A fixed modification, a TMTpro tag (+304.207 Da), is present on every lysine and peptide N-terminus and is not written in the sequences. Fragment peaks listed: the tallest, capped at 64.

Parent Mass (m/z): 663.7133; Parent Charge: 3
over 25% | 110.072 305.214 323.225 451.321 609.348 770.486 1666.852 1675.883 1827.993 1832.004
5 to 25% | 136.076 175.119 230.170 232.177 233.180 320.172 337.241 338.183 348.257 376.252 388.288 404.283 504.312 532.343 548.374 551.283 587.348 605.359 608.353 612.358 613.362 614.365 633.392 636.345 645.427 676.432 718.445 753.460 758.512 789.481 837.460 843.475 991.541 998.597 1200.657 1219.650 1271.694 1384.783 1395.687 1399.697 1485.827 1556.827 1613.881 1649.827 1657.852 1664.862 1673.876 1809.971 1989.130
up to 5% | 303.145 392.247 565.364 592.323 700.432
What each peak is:
immonium Y	136.08
whole tag	305.21
a1	348.26
b1	376.25
y1	451.32
b2	504.31
b3-H2O	587.35
y7-NH3(2+)	592.32
b3	605.36
y8(2+)	636.35
b4-H2O	700.43
b4	718.45
y3-NH3	753.46
y3	770.49
b5	789.48
b7	991.54
y5	998.60
y7	1200.66
b9	1219.65
y8	1271.69
y9	1384.78
y10	1485.83
y11	1613.88
precursor	1989.13
Likeliest peptide: AQTLASDLDYRK 99%
Calculated mass: 1988.1188 Da
Precursor error: -0.4 ppm
Share of listed intensity explained: 41%
Bonds covered: 8 of 11
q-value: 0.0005
Measured neutral mass: 1988.118 Da
Order not fixed by the main ion series: S6-D7, L8-D9, Y10-R11

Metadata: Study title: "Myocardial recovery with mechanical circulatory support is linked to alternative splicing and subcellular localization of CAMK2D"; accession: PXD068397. Sample from Homo sapiens. The digesting enzyme was trypsin. Acquired on Q Exactive HF-X. Where isotope peaks gave a fragment's charge, it was converted to its singly charged m/z.